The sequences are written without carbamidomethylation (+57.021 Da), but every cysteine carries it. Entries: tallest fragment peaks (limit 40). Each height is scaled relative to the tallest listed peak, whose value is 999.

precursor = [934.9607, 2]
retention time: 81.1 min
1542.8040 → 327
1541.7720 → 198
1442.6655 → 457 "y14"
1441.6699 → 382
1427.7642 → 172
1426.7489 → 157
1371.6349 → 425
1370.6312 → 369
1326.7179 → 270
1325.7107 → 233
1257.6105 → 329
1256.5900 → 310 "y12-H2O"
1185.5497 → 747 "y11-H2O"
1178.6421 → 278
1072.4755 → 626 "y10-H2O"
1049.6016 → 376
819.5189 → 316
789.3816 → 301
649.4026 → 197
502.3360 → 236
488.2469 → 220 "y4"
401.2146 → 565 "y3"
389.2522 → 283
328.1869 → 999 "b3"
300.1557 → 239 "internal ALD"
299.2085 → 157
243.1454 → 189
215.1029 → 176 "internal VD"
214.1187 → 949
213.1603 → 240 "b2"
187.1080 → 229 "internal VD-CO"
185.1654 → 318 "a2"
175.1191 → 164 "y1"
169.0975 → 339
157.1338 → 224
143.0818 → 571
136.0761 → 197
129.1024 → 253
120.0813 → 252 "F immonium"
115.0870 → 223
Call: IVDVAN(-nh3)ALDGEGPFSPER, very low

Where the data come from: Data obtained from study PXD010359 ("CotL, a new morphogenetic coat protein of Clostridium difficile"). The sample comes from Clostridioides difficile 630. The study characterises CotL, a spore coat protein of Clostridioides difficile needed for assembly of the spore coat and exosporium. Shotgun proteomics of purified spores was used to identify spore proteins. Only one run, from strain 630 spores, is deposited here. Experimental condition: strain: 630; material: spores; extract: total spore proteins, urea 8 M. Proteins were cut into peptides with trypsin. The peptide ions were fragmented by HCD; the mass spectrometer was Q Exactive HF.